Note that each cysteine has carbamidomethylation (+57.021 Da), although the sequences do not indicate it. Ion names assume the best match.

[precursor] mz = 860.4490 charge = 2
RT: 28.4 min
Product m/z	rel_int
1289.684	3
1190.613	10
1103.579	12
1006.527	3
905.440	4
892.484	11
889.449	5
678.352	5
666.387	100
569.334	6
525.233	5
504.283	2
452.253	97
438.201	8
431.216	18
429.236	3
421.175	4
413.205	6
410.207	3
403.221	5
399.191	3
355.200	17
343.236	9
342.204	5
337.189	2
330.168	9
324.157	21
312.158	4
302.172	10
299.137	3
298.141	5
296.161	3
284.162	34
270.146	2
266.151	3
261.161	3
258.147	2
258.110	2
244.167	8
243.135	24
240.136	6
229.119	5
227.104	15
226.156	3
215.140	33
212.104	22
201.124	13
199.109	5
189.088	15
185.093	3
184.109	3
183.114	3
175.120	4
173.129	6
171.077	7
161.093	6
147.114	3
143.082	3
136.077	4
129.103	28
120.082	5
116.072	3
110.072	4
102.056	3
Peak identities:
| m/z | ion |
|---|---|
| 215.140 | y2 +PV |
| 343.236 | y3 +K |
| 569.334 | y5 +PE |
| 666.387 | y6 +P |
| 892.484 | y8 +PE |
| 1006.527 | y9 +N |
| 1103.579 | y10 +P |
| 1190.613 | y11 +S |
| 1289.684 | y12 +V |
| 189.088 | b2 +TS |
| 302.172 | b3 +L |
| 431.216 | b4 +E |
| 171.077 | b2-18 |
| 284.162 | b3-18 |
| 413.205 | b4-18 |
| 161.093 | a2 |
| 403.221 | a4 |
| 173.129 | SL-28 internal |
| 183.114 | SL-18 internal |
| 184.109 | PN-28 internal |
| 185.093 | SP internal |
| 199.109 | PE-28 internal |
| 201.124 | SL internal |
| 212.104 | PN internal |
| 226.156 | KP internal |
| 227.104 | PE internal |
| 229.119 | EV internal |
| 240.136 | EK-18 internal |
| 243.135 | LE internal |
| 258.147 | EK internal |
| 299.137 | SPN internal |
| 312.158 | SLE-18 internal |
| 324.157 | PEP internal |
| 330.168 | SLE internal |
| 337.189 | PEK-18 internal |
| 342.204 | LEV internal |
| 355.200 | PEK internal |
| 429.236 | SLEV internal |
| 438.201 | PNPE internal |
| 452.253 | PPEK internal |
| 678.352 | PEPPEK internal |
| 102.056 | imm. E |
Sequences that fit: {"TSLEVSPNPEPPEKPV": "high"}
Mods: none; Calculated mass: 1718.8727 Da; Intensity explained: 84%; Backbone bonds with an ion: 11 of 15; Protein match: Bridging integrator 2 (BIN2, Q9UBW5); Organism: Homo sapiens

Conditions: Species: Homo sapiens. Experimental condition: clinical group: histologically normal; time: adult; material: B cells; extract: basic reversed-phase peptide fractionation; method: basic reversed-phase fractionation, LTQ Orbitrap Velos; fraction: 16. The experiment used HCD for fragmentation.